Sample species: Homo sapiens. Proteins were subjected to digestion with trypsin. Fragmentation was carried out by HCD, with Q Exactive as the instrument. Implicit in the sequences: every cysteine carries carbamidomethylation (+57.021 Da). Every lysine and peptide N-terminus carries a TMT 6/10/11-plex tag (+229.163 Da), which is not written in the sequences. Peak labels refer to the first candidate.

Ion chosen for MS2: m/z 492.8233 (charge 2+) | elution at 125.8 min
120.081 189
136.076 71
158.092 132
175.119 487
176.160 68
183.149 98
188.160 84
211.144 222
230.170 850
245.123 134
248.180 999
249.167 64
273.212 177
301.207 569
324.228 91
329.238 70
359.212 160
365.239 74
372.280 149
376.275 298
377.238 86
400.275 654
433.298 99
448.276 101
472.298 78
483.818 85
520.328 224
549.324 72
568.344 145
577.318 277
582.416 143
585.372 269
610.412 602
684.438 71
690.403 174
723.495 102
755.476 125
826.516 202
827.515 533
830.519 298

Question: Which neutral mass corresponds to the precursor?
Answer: The expression (m/z − 1.00728) × 2 evaluates to 983.632 Da.

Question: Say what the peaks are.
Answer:
  175.119 y1
  585.372 y5
  684.438 y6
  301.207 b1
  400.275 b2
  610.412 b4
  723.495 b5
  158.092 y1-NH3
  245.123 y2-NH3
  568.344 y5-NH3
  273.212 a1
  372.280 a2
  582.416 a4
  483.818 prec-H2O^2+
  324.228 internal-PLI
  230.170 intact tag

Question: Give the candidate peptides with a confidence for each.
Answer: AVPLISR, probability 0.98

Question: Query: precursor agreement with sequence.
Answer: The calculated value is m/z 492.8238, and the resulting error is -1.0 ppm.